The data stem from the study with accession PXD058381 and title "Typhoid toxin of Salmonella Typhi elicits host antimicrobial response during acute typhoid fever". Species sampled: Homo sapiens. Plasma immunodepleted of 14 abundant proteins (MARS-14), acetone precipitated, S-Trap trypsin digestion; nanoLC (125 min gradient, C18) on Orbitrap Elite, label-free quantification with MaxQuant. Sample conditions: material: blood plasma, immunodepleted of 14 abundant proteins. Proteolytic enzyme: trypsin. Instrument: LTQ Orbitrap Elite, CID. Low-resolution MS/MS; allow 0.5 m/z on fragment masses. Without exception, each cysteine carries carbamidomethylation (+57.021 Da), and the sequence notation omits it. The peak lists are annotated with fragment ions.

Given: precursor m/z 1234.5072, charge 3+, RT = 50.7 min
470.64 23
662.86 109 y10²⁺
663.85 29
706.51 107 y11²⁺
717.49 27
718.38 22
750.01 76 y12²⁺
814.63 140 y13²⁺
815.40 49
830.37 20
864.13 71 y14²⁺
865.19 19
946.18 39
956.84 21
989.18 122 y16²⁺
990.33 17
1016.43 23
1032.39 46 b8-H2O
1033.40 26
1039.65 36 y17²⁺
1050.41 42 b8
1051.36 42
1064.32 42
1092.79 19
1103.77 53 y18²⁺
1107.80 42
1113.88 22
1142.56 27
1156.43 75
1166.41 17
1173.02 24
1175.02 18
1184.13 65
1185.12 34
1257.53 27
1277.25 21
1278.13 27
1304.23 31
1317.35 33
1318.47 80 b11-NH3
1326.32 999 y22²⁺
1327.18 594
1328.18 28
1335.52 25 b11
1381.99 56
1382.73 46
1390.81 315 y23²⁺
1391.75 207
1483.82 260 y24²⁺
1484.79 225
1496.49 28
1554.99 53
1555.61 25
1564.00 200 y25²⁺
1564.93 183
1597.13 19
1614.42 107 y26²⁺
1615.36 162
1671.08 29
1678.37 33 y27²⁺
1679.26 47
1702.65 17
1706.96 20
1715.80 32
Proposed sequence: GCQQTCWEPTSCQTSYVESSPCQTSCYRPR via the M+1 peak, moderate, 80%